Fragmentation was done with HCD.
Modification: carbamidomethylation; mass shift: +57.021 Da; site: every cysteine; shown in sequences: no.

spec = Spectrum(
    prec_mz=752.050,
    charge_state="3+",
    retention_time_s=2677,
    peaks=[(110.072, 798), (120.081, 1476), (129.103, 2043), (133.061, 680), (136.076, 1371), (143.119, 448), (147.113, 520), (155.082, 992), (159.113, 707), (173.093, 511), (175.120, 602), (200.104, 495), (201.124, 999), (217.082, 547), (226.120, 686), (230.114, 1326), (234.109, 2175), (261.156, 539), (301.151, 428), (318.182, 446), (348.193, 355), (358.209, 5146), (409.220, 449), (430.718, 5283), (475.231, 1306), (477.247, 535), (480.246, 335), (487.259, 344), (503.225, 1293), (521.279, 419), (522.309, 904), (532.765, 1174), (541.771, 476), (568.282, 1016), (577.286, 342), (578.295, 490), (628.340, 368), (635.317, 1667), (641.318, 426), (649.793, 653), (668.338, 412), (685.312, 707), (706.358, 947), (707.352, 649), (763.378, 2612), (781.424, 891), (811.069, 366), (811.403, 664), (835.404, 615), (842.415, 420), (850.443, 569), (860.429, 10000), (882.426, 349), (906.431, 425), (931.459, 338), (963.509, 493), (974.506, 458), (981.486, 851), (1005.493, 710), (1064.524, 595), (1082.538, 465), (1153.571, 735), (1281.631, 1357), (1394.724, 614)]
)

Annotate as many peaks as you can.
- 147.113: y1 +K
- 261.156: y3 +GG
- 358.209: y4 +P
- 521.279: y5 +Y
- 578.295: y6 +G
- 635.317: y7 +G
- 706.358: y8 +A
- 763.378: y9 +G
- 860.429: y10 +P
- 430.718: y10^2+
- 487.259: y11^2+ +L
- 981.486: b8
- 1082.538: b9 +T
- 541.771: b9^2+
- 1153.571: b10 +A
- 577.286: b10^2+
- 1281.631: b11 +Q
- 641.318: b11^2+
- 1394.724: b12 +L
- 129.103: y1-18
- 1064.524: b9-18
- 532.765: b9-18^2+
- 568.282: b10-18^2+
- 155.082: internal-PG
- 173.093: internal-TA
- 200.104: internal-AQ
- 201.124: internal-LS
- 226.120: internal-PGA
- 301.151: internal-TAQ
- 503.225: internal-PGAGGY
- 110.072: immonium H
- 136.076: immonium Y

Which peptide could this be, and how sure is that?
[Acetyl]-QLSHTLCVTAQLPGAGGYPGGK 99%

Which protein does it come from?
Meiotic recombination protein DMC1/LIM15 homolog (DMC1, Q14565), residues 134 to 155.

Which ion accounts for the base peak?
m/z 860.429, ion y10, the last 10 residues (PGAGGYPGGK), charge 1+.

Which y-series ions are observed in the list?
y1, y3, y4, y5, y6, y7, y8, y9, y10 and y11.

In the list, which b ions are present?
b8, b9, b10, b11 and b12.